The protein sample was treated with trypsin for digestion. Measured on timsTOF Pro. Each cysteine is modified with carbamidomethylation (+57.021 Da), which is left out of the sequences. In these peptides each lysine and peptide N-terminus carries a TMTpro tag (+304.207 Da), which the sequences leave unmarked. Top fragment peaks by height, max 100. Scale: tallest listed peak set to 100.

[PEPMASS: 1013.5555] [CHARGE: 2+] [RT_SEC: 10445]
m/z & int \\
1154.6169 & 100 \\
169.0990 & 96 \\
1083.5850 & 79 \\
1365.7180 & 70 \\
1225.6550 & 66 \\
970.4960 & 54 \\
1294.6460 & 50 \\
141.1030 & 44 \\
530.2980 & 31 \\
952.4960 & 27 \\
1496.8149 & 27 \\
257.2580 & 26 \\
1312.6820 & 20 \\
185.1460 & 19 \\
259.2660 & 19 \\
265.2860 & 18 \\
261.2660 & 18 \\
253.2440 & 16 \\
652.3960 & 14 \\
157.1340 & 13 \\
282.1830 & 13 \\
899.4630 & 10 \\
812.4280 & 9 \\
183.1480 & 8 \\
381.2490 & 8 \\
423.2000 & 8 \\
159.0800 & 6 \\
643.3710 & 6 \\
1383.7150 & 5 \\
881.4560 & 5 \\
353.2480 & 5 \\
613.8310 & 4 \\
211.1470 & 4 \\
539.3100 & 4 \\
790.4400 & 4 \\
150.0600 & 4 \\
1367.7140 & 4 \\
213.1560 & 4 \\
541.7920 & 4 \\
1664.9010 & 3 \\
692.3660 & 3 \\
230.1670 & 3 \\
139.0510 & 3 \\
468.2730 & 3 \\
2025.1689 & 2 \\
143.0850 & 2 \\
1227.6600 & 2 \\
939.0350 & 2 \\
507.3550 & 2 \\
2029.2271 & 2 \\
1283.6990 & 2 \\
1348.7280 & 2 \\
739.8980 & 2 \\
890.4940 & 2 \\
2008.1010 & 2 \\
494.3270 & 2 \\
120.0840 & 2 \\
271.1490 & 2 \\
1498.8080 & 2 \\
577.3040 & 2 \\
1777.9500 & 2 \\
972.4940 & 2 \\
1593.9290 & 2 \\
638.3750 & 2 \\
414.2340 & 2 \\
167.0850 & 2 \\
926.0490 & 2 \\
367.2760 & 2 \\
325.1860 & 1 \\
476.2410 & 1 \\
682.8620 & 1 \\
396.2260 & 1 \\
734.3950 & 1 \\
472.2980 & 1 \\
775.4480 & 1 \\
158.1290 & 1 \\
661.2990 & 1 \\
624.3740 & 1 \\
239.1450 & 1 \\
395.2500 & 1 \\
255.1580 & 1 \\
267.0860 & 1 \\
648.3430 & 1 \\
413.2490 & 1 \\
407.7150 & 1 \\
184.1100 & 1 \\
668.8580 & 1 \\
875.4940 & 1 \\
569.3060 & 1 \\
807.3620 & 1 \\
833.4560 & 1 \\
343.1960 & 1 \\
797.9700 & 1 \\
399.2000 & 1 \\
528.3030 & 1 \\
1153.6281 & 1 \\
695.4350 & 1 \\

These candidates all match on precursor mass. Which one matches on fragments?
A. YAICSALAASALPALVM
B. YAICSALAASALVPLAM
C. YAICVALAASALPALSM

A: YAICSALAASALPALVM.

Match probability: 99%
Explained peaks:
* 150.0600 = y1
* 282.1830 = int(ALP)
* 343.1960 = int(SALA)
* 381.2490 = int(PALV)
* 468.2730 = b1
* 530.2980 = y5
* 539.3100 = b2
* 652.3960 = b3
* 812.4280 = b4
* 881.4560 = b5-H2O
* 899.4630 = b5
* 952.4960 = b6-H2O
* 970.4960 = b6
* 1083.5850 = b7
* 1154.6169 = b8
* 1225.6550 = b9
* 1312.6820 = b10
* 1365.7180 = b11-H2O
* 1383.7150 = b11
* 1496.8149 = b12
* 1664.9010 = b14
* 1777.9500 = b15